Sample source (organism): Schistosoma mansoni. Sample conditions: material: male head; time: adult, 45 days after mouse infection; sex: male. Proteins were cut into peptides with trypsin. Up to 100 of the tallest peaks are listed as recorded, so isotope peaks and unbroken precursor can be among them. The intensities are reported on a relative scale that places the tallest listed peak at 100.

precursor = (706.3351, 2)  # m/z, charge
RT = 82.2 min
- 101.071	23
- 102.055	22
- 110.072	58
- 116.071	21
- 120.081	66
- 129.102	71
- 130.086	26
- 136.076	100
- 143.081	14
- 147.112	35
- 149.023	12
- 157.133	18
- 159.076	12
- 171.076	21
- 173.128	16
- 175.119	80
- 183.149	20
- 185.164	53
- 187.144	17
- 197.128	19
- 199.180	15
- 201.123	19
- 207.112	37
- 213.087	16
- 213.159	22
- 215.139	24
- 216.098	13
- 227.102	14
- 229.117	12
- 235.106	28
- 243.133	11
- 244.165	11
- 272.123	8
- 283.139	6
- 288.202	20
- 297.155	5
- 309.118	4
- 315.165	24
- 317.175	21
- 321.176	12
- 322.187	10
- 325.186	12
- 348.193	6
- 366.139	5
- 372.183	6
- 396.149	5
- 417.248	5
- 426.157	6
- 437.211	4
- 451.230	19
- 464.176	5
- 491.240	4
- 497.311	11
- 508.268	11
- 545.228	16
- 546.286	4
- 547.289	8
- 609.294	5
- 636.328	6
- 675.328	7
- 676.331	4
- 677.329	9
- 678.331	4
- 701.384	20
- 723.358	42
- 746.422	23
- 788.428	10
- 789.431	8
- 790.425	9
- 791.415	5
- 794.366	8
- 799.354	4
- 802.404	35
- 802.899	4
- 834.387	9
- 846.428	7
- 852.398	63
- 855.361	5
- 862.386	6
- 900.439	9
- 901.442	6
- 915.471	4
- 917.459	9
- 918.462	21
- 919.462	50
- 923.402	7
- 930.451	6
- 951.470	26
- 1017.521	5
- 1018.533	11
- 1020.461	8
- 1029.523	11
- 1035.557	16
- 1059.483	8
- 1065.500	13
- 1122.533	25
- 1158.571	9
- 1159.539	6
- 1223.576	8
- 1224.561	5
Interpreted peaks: 101.071: imm Q, 102.055: imm E, 120.081: imm F, 171.076: b2-H2O, 175.119: y1, 272.123: b3-H2O, 322.187: y2, 491.240: y3-NH3, 508.268: y3, 636.328: y4, 723.358: y5, 834.387: y6-H2O, 852.398: y6, 951.470: y7, 1065.500: y8, 1122.533: y9, 1223.576: y10
Call: STTGNVESQWFR
Estimated probability: 99%
Bond coverage: 10 of 11; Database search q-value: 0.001; Observed mass: 1410.656 Da; Cleavage: one end was not made by the enzyme; Residues whose order the peaks leave open: S1-T2